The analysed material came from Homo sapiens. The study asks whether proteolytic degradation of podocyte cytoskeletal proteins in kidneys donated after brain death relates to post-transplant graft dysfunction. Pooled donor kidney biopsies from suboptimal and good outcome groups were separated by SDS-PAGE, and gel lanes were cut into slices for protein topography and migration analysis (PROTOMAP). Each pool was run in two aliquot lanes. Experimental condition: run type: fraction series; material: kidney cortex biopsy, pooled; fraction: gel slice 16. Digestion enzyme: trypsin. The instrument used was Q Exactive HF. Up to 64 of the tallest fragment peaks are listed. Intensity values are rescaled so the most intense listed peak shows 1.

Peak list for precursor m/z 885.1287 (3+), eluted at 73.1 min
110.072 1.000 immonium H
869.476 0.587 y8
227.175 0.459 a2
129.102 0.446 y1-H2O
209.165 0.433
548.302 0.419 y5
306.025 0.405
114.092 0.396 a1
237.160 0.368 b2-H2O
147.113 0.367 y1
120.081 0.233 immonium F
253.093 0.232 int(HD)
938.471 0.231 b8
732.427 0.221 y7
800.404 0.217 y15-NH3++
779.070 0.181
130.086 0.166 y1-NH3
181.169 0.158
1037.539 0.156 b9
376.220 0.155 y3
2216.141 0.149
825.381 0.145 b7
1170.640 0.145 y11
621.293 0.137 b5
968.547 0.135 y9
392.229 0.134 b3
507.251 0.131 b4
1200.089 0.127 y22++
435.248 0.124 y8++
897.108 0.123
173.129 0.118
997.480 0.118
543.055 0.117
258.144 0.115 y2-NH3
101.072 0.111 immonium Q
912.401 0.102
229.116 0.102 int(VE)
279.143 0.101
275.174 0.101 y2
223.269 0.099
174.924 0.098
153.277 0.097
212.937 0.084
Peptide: (ac)-VIHDNFGIVEGLM(ox)TTVHAITATQK - highly likely
Modifications: acetylation on the N-terminus and oxidation on M13
Calculated monoisotopic mass: 2652.3581 Da
Bond coverage: 15 of 23
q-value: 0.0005
Organism: Homo sapiens
Neutral mass: 2652.364 Da
Residues whose order the peaks leave open: V1-I2, F6-G7, E10-M13, A18-I19, T20-A21